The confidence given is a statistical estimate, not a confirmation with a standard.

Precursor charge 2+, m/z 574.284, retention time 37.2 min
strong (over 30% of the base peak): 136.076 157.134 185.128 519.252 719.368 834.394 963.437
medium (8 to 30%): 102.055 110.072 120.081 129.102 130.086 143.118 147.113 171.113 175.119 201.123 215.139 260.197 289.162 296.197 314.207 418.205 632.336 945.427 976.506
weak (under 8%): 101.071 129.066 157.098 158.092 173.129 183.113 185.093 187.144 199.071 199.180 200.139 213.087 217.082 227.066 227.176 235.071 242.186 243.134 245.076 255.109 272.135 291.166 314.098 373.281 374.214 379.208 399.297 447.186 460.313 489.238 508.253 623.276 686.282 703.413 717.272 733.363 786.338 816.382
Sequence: ALEDSLTENR
Estimated probability: 99%
PTMs: none
Calculated mass: 1146.5517 Da
Protein match: Geminin (geminin, Q7JX41)
Specificity: one end was not made by the enzyme
Ion assignments: 102.055 immonium E, 157.134 a2, 158.092 y1-NH3, 173.129 internal SL-CO, 175.119 y1, 183.113 internal SL-H2O, 185.128 b2, 187.144 internal LT-CO, 201.123 internal SL, 215.139 internal LT, 217.082 internal ED-CO, 227.066 internal ED-H2O, 243.134 internal LE, 245.076 internal ED, 272.135 y2-NH3, 289.162 y2, 418.205 y3, 519.252 y4, 632.336 y5, 719.368 y6, 816.382 y7-H2O, 834.394 y7, 945.427 y8-H2O, 963.437 y8

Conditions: Species: Drosophila melanogaster. The digesting enzyme was trypsin. Acquisition details: instrument Q Exactive, fragmentation HCD.